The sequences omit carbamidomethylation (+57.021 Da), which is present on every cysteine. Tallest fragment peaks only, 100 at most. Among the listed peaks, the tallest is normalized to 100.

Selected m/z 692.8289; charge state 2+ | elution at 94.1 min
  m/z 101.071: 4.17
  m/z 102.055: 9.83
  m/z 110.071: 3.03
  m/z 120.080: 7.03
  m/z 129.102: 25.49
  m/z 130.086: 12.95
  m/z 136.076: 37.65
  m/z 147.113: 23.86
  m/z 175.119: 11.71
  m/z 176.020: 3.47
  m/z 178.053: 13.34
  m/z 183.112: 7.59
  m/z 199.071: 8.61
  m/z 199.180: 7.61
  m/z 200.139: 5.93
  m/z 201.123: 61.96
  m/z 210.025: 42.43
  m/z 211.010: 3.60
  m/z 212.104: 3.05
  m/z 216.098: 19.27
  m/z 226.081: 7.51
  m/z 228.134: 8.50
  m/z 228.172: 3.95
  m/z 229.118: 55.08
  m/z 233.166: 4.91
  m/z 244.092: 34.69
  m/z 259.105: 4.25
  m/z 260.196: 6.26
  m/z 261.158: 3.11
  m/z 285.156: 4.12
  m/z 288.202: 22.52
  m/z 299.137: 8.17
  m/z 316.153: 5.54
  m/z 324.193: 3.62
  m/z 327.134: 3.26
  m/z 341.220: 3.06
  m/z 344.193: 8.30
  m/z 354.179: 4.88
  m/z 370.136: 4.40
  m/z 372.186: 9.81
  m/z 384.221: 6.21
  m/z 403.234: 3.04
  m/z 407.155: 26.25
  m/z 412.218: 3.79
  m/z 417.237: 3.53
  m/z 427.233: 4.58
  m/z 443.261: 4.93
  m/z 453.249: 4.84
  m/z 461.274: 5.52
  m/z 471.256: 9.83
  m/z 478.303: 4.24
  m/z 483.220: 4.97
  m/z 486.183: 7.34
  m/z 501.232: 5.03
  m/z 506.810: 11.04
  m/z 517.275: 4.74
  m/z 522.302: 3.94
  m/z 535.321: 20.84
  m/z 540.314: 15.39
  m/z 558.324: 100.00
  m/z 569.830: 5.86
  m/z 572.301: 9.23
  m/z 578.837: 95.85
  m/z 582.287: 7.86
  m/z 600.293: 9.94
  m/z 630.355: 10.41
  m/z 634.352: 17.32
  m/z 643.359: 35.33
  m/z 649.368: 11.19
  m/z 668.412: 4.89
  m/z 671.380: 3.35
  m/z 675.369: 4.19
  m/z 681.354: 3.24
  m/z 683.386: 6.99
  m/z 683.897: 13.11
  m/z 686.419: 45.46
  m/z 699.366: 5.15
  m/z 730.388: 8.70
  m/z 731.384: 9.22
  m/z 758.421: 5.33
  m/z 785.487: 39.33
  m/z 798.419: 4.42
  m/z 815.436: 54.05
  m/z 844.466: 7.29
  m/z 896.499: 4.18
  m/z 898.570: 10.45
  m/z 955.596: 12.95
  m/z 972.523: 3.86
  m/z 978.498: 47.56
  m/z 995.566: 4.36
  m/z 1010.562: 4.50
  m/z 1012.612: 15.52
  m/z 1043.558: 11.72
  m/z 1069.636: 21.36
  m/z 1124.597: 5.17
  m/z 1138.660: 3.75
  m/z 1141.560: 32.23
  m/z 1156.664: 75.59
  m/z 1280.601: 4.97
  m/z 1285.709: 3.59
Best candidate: NEYYGQLNDLR
ID confidence: high
Also possible: none close
Modifications: none
Theoretical neutral mass: 1383.6419 Da
Precursor error: +1.0 ppm
Matched intensity: 23%
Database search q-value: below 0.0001
Marked peaks: 101.071: imm(Q) | 102.055: imm(E) | 136.076: imm(Y) | 175.119: y1 | 216.098: a2 | 226.081: b2-H2O | 244.092: b2 | 288.202: y2 | 403.234: y3 | 407.155: b3 | 517.275: y4 | 630.355: y5 | 758.421: y6 | 815.436: y7 | 978.498: y8 | 1141.560: y9

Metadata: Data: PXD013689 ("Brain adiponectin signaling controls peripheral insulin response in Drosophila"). Organism(s): Drosophila melanogaster. Recorded for this sample: material: whole larvae lysate; extract: anti-Myc immunoprecipitation. Proteolysis was carried out with trypsin. Acquisition instrument: Q Exactive.